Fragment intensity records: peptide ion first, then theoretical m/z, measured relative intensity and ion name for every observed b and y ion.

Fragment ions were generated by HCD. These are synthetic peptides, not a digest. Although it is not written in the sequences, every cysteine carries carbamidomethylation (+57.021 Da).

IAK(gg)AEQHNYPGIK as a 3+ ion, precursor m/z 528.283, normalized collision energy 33
147.113:29(y1)  185.128:16(b2)  260.197:3(y2)  314.177:6(b5^2)  317.218:7(y3)  414.271:53(y4)
414.722:10(y7^2)  427.266:14(b3)  478.751:4(y8^2)  577.334:15(y5)  578.791:42(y10^2)  585.289:5(b9^2)
662.326:9(b11^2)  691.377:29(y6)  699.860:67(y11^2)  735.378:100(y12^2)  828.436:18(y7)  956.495:10(y8)
1085.537:13(y9)  1156.575:21(y10)

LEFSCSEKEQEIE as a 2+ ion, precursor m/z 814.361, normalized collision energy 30
148.060:29(y1)  243.134:100(b2)  261.145:34(y2)  390.202:16(b3)  477.234:5(b4)  555.742:5(b9^2)
619.772:8(b10^2)  684.293:9(b11^2)  724.297:3(b6)  775.383:9(y6)  853.340:5(b7)  904.426:5(y7)
981.435:5(b8)  991.458:9(y8)  1110.477:8(b9)  1151.489:6(y9)  1238.536:21(b10)  1367.578:23(b11)
1385.589:9(y11)

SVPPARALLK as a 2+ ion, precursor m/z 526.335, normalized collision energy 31
147.113:2(y1)  187.108:5(b2)  384.758:5(y7^2)  433.285:100(y8^2)  768.509:12(y7)  865.562:20(y8)
905.557:1(b9)

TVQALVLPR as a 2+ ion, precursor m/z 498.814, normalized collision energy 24
175.119:2(y1)  201.123:46(b2)  272.172:23(y2)  299.208:2(y5^2)  329.182:25(b3)  385.256:45(y3)
398.756:46(y7^2)  400.219:19(b4)  448.290:4(y8^2)  484.324:49(y4)  513.303:9(b5)  597.408:40(y5)
612.372:5(b6)  668.445:65(y6)  725.456:1(b7)  796.504:100(y7)

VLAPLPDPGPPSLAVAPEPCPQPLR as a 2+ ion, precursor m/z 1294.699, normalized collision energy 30
175.119:8(y1)  213.160:8(b2)  284.197:7(b3)  381.250:12(b4)  385.256:6(y3)  494.334:8(b5)
610.367:8(y5)  706.413:7(b7)  860.488:3(b9)  864.959:27(y16^2)  867.451:27(y7)  941.996:92(y18^2)
1048.036:100(y20^2)  1093.546:51(y9)  1104.578:7(y21^2)  1141.625:6(b12)  1153.104:63(y22^2)  1164.583:40(y10)
1188.623:23(y23^2)  1263.651:10(y11)  1325.746:2(b14)  1334.688:15(y12)  1495.852:4(b16)  1631.857:3(y15)
1728.910:8(y16)  1882.984:16(y18)

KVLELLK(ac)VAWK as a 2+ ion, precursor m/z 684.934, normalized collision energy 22
147.113:20(y1)  228.171:25(b2)  333.192:49(y2)  341.255:15(b3)  404.229:27(y3)  470.297:17(b4)
503.298:24(y4)  571.353:4(y9^2)  583.381:25(b5)  611.882:12(b10^2)  673.403:40(y5)  696.465:26(b6)
786.487:37(y6)  866.571:16(b7)  899.571:36(y7)  965.639:25(b8)  1028.614:36(y8)  1036.677:47(b9)
1141.698:100(y9)  1222.756:23(b10)  1240.766:68(y10)

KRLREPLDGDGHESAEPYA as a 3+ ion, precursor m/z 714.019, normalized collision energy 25
253.118:10(y2)  342.219:2(b5^2)  350.171:67(y3)  479.214:2(y4)  504.801:8(b8^2)  590.825:5(b10^2)
687.865:5(b12^2)  752.387:8(b13^2)  795.903:2(b14^2)  831.421:8(b15^2)  895.943:100(b16^2)  1008.595:2(b8)

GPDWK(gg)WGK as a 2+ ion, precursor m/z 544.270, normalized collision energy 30
147.113:21(y1)  155.081:32(b2)  204.134:49(y2)  270.108:62(b3)  390.214:76(y3)  409.719:4(y5^2)
456.188:13(b4)  467.233:5(y6^2)  515.759:100(y7^2)  632.351:79(y4)  698.326:25(b5)  818.431:61(y5)
884.405:16(b6)  933.458:82(y6)  941.426:9(b7)

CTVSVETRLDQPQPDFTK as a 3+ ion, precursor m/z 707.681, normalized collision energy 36
147.113:27(y1)  248.160:43(y2)  262.086:65(b2)  361.154:16(b3)  395.229:45(y3)  416.714:2(y7^2)
448.186:3(b4)  510.256:7(y4)  607.309:100(y5)  672.849:2(y11^2)  723.373:21(y12^2)  735.367:1(y6)
787.894:16(y13^2)  832.420:29(y7)  837.428:18(y14^2)  880.944:59(y15^2)  930.479:45(y16^2)  933.446:1(b8)
960.479:4(y8)  981.002:8(y17^2)  1075.505:3(y9)  1161.557:6(b10)  1188.589:3(y10)  1289.615:2(b11)
1514.727:3(b13)

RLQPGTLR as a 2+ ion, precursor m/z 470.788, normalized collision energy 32
175.119:100(y1)  270.192:7(b2)  272.166:1(y5^2)  276.666:2(b5^2)  288.203:6(y2)  327.190:9(b6^2)
398.251:43(b3)  446.272:4(y4)  495.304:2(b4)  543.325:44(y5)  552.325:13(b5)  653.373:44(b6)
671.383:22(y6)  766.457:40(b7)  784.468:43(y7)

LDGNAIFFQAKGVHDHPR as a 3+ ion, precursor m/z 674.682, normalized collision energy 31
175.119:52(y1)  229.118:48(b2)  272.172:48(y2)  286.140:15(b3)  331.162:4(y5^2)  400.183:11(b4)
409.231:93(y3)  471.220:26(b5)  473.254:11(y8^2)  508.773:11(y9^2)  524.258:15(y4)  572.802:11(y10^2)
584.304:11(b6)  603.319:4(b11^2)  646.336:52(y11^2)  661.316:37(y5)  719.871:100(y12^2)  760.385:11(y6)
776.413:41(y13^2)  811.931:26(y14^2)  817.406:67(y7)  868.953:7(y15^2)  897.463:41(y16^2)  924.463:4(b17^2)
945.501:33(y8)  954.977:44(y17^2)  1016.538:33(y9)  1144.597:19(y10)  1291.665:11(y11)  1438.734:7(y12)

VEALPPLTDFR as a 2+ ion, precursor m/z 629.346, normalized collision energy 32
175.119:1(y1)  229.118:44(b2)  300.155:79(b3)  322.187:25(y2)  374.703:7(y6^2)  413.239:3(b4)
423.229:52(y7^2)  538.262:2(y4)  651.346:2(y5)  748.399:13(y6)  845.452:100(y7)  958.536:4(y8)
1029.573:12(y9)